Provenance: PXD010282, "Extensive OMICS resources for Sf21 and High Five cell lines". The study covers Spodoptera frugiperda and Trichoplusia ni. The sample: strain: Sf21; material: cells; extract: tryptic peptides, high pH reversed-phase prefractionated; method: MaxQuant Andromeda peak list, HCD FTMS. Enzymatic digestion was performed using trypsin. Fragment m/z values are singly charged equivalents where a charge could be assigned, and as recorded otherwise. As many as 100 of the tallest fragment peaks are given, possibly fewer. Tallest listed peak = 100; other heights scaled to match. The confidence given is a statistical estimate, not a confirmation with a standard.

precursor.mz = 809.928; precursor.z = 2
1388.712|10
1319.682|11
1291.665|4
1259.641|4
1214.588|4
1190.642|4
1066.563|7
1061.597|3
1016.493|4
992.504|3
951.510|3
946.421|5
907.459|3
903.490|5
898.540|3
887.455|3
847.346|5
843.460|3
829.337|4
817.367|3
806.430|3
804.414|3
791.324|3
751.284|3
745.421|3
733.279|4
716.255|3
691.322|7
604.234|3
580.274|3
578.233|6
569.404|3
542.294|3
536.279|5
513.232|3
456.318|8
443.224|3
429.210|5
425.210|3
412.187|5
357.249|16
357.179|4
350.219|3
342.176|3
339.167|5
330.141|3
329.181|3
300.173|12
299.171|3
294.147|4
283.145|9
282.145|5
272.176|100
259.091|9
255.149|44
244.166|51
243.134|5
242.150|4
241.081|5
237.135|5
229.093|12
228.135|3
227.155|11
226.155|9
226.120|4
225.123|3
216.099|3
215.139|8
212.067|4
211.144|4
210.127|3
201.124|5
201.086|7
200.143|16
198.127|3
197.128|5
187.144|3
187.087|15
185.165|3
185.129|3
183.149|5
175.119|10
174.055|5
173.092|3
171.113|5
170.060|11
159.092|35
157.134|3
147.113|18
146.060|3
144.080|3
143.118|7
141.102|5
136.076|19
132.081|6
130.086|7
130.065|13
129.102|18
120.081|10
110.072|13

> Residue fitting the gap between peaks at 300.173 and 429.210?
Here the gap is 129.037, a match for glutamate (E) with its residue mass of 129.043.

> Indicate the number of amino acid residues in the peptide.
Residue count: 13.

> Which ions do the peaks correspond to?
y1 +K = 147.113; y2 +P = 244.166; y3 +L = 357.249; y4 +V = 456.318; y5 +I = 569.404; y8 +NNT = 898.540; y9 +Y = 1061.597; y10 +E = 1190.642; y11 +E = 1319.682; b2 +WI = 300.173; b3 +E = 429.210; y1-H2O = 129.102; y1-NH3 = 130.086; y2-H2O = 226.155; a2 = 272.176; int. NTI = 329.181; int. NNT = 330.141; int. NNTI = 443.224; immonium Y = 136.076; immonium W = 159.092

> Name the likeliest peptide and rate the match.
WIEEYNNTIVLPK
Posterior probability: 99%

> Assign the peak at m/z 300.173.
Identity of m/z 300.173: b2 - the first 2 residues (WI), charge 1+.

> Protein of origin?
Ribosomal RNA-processing protein 7 homolog A (LOC118272662, A0A9R0D999, Spodoptera frugiperda), residues 154 to 166 (shared; other genes: 1).

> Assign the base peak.
m/z 272.176 = a2; the first 2 residues (WI), charge 1+, minus CO.

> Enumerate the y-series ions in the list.
y1, y2, y3, y4, y5, y8, y9, y10 and y11.